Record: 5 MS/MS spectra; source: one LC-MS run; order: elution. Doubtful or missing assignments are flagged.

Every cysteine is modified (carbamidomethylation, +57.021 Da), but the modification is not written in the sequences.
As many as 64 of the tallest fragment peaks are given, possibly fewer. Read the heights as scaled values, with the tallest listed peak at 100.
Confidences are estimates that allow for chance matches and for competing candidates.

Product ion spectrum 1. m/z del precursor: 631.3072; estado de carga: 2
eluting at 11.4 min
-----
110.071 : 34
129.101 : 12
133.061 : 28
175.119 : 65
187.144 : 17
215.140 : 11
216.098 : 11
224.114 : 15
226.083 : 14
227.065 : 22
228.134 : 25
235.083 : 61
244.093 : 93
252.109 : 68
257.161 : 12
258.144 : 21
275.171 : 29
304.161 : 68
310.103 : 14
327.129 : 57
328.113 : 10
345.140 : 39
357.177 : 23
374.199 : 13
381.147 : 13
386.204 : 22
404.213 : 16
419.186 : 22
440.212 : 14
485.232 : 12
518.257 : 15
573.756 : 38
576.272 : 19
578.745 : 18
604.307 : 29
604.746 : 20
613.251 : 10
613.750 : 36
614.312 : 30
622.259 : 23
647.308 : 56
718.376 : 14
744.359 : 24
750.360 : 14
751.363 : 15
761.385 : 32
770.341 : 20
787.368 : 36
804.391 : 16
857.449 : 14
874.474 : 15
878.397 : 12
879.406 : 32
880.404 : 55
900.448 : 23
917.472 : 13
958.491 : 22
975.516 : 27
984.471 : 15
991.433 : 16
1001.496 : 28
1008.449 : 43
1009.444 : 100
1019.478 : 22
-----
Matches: no reliable match

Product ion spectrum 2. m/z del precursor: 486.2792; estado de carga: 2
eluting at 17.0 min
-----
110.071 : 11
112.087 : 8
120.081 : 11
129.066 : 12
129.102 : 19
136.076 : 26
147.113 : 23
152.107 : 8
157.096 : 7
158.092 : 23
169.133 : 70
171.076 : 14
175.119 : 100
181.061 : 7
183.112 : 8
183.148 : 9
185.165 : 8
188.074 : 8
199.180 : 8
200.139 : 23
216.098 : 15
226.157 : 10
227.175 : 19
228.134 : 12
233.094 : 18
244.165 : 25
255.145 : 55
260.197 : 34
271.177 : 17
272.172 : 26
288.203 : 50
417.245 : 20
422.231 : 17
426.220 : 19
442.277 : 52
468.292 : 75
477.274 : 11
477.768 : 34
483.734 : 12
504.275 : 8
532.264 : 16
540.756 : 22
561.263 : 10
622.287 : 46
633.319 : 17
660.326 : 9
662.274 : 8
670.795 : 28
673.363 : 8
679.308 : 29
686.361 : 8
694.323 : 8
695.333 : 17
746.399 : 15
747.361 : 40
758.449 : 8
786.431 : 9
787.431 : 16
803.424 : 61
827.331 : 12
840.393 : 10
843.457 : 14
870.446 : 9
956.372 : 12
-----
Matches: unidentified

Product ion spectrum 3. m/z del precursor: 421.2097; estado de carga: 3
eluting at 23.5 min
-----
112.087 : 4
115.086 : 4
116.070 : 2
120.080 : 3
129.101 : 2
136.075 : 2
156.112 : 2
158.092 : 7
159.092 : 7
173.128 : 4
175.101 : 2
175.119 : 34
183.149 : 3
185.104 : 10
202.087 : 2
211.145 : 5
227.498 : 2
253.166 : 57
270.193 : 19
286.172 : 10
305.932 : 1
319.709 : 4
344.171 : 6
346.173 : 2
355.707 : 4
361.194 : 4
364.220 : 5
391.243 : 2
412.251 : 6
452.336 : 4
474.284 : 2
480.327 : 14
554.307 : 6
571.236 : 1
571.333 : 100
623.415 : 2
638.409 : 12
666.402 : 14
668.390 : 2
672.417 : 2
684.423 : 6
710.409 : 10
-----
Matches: unidentified

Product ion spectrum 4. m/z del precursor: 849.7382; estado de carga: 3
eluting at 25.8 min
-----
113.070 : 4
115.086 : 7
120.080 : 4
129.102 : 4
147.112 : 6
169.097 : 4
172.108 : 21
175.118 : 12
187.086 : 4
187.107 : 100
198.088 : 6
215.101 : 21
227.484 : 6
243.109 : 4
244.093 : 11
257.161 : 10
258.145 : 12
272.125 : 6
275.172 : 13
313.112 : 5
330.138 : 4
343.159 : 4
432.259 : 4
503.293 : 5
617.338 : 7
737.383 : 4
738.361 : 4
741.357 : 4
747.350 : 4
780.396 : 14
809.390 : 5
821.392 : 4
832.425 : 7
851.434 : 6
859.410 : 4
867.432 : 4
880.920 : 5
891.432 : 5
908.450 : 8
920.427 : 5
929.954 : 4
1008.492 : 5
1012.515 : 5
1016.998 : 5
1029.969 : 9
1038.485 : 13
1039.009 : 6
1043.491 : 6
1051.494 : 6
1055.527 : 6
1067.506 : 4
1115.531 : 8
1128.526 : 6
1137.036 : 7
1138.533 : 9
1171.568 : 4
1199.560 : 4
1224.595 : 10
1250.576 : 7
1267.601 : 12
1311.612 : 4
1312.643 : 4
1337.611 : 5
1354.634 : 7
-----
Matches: unknown

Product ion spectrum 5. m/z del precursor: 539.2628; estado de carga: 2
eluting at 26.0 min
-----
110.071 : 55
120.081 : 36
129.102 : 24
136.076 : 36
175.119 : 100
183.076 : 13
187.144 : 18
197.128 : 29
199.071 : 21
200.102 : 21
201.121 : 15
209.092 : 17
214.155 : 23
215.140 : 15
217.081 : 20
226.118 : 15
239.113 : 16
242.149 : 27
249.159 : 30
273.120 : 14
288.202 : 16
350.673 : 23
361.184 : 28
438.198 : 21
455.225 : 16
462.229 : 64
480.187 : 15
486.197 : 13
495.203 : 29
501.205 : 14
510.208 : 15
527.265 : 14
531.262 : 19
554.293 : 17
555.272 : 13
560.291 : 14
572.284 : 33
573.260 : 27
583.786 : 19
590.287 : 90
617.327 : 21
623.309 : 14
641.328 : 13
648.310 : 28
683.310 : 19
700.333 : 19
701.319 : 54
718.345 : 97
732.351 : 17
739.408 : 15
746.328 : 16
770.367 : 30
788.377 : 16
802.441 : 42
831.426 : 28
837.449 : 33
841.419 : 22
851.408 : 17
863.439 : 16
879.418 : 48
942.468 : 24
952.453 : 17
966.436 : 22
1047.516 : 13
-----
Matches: no peptide assigned

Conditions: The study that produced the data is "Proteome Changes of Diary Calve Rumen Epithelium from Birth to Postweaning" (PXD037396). The material is from Bos taurus. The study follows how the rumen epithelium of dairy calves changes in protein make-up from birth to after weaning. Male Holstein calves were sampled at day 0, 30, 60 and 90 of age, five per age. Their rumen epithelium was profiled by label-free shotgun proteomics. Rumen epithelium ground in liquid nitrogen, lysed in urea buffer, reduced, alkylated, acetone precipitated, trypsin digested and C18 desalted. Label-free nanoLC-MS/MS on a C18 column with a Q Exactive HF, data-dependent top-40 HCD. Recorded for this sample: strain: Holstein; material: rumen epithelium. Proteins were digested with trypsin. Mass spectrometer: Q Exactive HF. Fragmentation method: HCD.